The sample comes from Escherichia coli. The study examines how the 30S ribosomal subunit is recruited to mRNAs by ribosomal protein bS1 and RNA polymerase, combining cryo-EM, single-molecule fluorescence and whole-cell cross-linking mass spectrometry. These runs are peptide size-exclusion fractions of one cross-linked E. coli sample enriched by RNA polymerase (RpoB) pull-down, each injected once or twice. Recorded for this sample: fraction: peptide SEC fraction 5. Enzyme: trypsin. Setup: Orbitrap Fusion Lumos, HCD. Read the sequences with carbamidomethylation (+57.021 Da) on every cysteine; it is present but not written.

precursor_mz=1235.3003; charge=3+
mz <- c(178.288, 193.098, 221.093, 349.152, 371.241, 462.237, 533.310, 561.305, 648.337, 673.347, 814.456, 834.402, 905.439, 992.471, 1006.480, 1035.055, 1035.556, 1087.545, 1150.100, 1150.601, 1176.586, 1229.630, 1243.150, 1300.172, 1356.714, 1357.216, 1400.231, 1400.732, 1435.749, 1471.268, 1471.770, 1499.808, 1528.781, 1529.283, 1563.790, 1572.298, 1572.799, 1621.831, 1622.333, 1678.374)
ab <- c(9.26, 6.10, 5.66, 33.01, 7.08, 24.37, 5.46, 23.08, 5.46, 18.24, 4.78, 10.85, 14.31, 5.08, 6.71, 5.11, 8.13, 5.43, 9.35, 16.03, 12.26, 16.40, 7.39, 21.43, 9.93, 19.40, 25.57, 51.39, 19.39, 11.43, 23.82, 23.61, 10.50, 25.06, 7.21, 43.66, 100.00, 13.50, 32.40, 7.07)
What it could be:
1. GYQLVSDAASLNSVTEANQQKPLLGLFADGNMPVR - 99%
Modifications: none | Elemental formula: C161H259N45O53S | Explained intensity: 99% | Bond coverage: 19 of 34 | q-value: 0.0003 | Residues whose order the peaks leave open: G1-Y2, S13-V14, T15-E16, A17-Q20, P22-L24, G25-L26, F27-D29, G30-M32, P33-R35
Identified fragments: a(2) (193.098), b(2) (221.093), b(3) (349.152), y(3) (371.241), b(4) (462.237), a(5) (533.310), b(5) (561.305), b(6) (648.337), y(6) (673.347), y(15)^2+ (814.456), b(8) (834.402), b(9) (905.439), b(10) (992.471), y(9) (1006.480), y(19)^2+ (1035.055), y(19)^2+ M+1 (1035.556), b(11)-H2O (1087.545), y(21)^2+ (1150.100), y(21)^2+ M+1 (1150.601), y(11) (1176.586), prec-NH3^3+ (1229.630), y(23)^2+ (1243.150), y(24)^2+ (1300.172), y(25)^2+ (1356.714), y(25)^2+ M+1 (1357.216), y(26)^2+ (1400.231), y(26)^2+ M+1 (1400.732), y(27)^2+ (1435.749), y(28)^2+ (1471.268), y(28)^2+ M+1 (1471.770), y(14) (1499.808), y(29)^2+ (1528.781), y(29)^2+ M+1 (1529.283), y(30)-NH3^2+ (1563.790), y(30)^2+ (1572.298), y(30)^2+ M+1 (1572.799), y(31)^2+ (1621.831), y(31)^2+ M+1 (1622.333), y(32)^2+ (1678.374)